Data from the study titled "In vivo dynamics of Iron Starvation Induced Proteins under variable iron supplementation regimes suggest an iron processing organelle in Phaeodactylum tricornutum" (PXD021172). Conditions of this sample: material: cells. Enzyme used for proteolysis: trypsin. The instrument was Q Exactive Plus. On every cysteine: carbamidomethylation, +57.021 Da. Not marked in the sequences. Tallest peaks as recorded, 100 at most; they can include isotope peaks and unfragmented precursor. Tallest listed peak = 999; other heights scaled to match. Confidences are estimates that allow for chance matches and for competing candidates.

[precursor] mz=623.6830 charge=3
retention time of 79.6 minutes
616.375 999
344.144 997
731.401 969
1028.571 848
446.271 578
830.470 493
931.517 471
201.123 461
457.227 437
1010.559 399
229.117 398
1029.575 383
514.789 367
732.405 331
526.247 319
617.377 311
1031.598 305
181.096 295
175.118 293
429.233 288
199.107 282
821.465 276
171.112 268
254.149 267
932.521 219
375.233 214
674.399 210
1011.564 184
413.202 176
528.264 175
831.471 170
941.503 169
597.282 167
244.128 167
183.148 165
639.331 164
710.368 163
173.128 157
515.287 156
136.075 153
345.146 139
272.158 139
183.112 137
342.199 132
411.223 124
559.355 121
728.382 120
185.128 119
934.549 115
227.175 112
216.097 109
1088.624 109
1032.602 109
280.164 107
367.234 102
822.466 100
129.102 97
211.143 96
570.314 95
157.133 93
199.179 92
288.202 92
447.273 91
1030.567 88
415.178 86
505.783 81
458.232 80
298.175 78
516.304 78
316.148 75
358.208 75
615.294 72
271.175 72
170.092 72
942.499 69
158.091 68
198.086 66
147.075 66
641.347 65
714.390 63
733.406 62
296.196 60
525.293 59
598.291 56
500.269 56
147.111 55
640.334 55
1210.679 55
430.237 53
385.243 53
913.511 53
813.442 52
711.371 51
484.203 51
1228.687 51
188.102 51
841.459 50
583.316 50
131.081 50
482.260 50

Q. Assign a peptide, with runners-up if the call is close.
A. IDDIIASLPTVDGLASLR - high, 99%

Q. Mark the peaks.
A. 157.133: int IA-CO | 158.091: y1-NH3 | 171.112: int GL | 175.118: y1 | 181.096: int PT-H2O | 183.148: int LP-CO | 185.128: int IA | 199.107: int PT | 199.179: int II-CO | 201.123: a2 | 211.143: int LP | 227.175: int II | 229.117: b2 | 254.149: int IAS-H2O | 271.175: y2-NH3 | 272.158: int IAS | 280.164: int SLP-H2O | 288.202: y2 | 298.175: int SLP | 316.148: a3 | 342.199: int DII | 344.144: b3 | 345.146: b3 isotope | 358.208: y3-NH3 | 375.233: y3 | 385.243: int IIAS | 413.202: int PTVD | 429.233: a4 | 430.237: a4 isotope | 446.271: y4 | 447.273: y4 isotope | 457.227: b4 | 458.232: b4 isotope | 505.783: y10-H2O 2+ | 514.789: y10 2+ | 515.287: y10 2+ isotope | 559.355: y5 | 570.314: b5 | 616.375: y6 | 617.377: y6 isotope | 641.347: b6 | 710.368: b7-H2O | 711.371: b7-H2O isotope | 728.382: b7 | 731.401: y7 | 732.405: y7 isotope | 733.406: y7 2nd isotope | 813.442: y8-NH3 | 830.470: y8 | 831.471: y8 isotope | 841.459: b8 | 913.511: y9-H2O | 931.517: y9 | 932.521: y9 isotope | 1010.559: y10-H2O | 1011.564: y10-H2O isotope | 1028.571: y10 | 1029.575: y10 isotope | 1210.679: y12-H2O | 1228.687: y12